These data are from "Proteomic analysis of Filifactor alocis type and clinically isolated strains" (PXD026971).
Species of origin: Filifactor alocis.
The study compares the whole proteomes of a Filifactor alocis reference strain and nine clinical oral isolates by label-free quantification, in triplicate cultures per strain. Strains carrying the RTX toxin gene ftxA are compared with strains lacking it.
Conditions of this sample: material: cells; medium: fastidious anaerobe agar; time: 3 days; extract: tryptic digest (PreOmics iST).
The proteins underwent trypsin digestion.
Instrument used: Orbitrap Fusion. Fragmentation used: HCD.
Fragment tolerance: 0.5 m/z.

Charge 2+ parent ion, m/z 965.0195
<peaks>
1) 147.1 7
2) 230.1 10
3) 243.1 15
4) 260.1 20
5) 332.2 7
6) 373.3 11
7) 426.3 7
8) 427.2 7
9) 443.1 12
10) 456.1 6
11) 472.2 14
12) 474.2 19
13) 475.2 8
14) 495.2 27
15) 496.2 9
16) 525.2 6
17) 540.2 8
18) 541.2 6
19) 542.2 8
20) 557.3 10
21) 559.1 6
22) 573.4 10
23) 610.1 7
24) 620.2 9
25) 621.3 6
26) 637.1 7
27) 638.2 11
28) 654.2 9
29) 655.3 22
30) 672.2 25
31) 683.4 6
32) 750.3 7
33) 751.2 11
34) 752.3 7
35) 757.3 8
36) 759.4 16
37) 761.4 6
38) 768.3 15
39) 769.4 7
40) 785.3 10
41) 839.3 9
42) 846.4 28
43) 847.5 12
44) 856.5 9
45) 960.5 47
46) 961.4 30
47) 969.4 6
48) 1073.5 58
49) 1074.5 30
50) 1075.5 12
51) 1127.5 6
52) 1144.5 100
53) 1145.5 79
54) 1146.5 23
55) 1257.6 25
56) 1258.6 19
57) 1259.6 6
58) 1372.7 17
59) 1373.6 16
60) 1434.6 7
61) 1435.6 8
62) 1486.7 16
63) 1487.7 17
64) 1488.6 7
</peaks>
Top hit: LSNQNDIALNSGEVTILK
P(correct): 99%
Calculated monoisotopic mass: 1928.0215 Da | Error: +1.5 ppm | Cleavages seen: 13 of 17 | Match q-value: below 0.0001 | Source protein: Bifunctional ligase/repressor BirA (birA, D6GRD8) | Position in protein: 304-321 | Taxon: Filifactor alocis
Peak annotations: 147.1 is y1, 243.1 is y2-NH3, 260.1 is y2, 373.3 is y3, 426.3 is b4-NH3, 443.1 is b4, 474.2 is y4, 475.2 is y4 iso1, 540.2 is b5-NH3, 557.3 is b5, 573.4 is y5, 620.2 is y12-H2O^2+, 654.2 is b6-H2O, 655.3 is b6-NH3, 672.2 is b6, 757.3 is a7, 759.4 is y7, 768.3 is b7-NH3, 769.4 is b7-NH3 iso1, 785.3 is b7, 839.3 is b8-NH3, 846.4 is y8, 847.5 is y8 iso1, 856.5 is b8, 960.5 is y9, 961.4 is y9 iso1, 969.4 is b9, 1073.5 is y10, 1074.5 is y10 iso1, 1127.5 is y11-NH3, 1144.5 is y11, 1145.5 is y11 iso1, 1257.6 is y12, 1258.6 is y12 iso1, 1372.7 is y13, 1373.6 is y13 iso1, 1486.7 is y14, 1487.7 is y14 iso1